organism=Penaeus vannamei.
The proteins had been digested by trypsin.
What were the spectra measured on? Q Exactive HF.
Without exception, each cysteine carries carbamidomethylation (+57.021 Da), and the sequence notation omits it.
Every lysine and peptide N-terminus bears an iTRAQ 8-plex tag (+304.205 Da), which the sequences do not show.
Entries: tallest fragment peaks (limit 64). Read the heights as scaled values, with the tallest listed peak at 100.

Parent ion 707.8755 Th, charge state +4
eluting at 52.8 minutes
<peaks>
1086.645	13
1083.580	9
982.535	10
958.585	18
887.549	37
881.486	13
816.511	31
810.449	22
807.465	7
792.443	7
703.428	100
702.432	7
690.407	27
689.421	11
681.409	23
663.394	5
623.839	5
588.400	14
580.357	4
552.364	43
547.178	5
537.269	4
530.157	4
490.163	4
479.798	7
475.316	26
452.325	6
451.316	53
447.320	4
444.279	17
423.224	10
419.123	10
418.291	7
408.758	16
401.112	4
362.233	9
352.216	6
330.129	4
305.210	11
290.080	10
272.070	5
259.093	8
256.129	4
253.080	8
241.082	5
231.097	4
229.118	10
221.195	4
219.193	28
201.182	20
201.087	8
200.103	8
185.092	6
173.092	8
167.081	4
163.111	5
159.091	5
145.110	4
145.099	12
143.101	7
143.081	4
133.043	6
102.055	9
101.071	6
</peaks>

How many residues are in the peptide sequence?
Number of residues: 21.

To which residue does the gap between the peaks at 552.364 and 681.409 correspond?
For a gap of 129.045, the match is glutamate (E), with residue mass 129.043.

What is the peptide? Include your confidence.
  GILDIAAQCEEAGLTTAEETK (0.99)

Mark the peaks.
101.071  immonium Q
102.055  immonium E
133.043  immonium C(cam)
143.081  internal-AA
173.092  internal-TA
200.103  internal-AQ
201.087  internal-EA
229.118  internal-LD
231.097  internal-ET
241.082  internal-EE-H2O
259.093  internal-EE
272.070  internal-CE-H2O
290.080  internal-CE
305.210  cleaved tag
330.129  internal-EEA
362.233  b1+
401.112  internal-CEE-H2O
419.123  internal-CEE
447.320  a2+
451.316  y1+
475.316  b2+
547.178  internal-QCEE
552.364  y2+
588.400  b3+
663.394  y3-H2O+
681.409  y3+
703.428  b4+
792.443  y4-H2O+
810.449  y4+
816.511  b5+
881.486  y5+
887.549  b6+
958.585  b7+
982.535  y6+
1083.580  y7+
1086.645  b8+

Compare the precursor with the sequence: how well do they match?
Computed m/z 707.8756, giving -0.2 ppm error.

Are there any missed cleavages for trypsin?
No site was missed.

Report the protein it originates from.
BTB domain-containing protein (C7M84_017775, A0A3R7T196), residues 226 to 246.